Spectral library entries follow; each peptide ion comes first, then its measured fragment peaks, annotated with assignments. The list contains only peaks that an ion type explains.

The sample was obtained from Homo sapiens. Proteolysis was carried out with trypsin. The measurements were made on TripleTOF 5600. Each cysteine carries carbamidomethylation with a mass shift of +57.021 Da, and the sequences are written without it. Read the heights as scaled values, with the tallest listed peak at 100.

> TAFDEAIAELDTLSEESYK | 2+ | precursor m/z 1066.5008
316.1136	82	internal DEA
397.2070	39	y3
435.1814	84	b4
463.1772	36	internal AFDE
526.2474	45	y4
617.2441	82	b6-H2O
635.2590	45	b6
742.3304	57	y6
855.4152	27	y7
956.4327	55	y8
1071.4730	100	y9
1184.5864	65	y10
1313.5909	73	y11
1384.6298	83	y12
1497.7314	91	y13
Certainty: 99%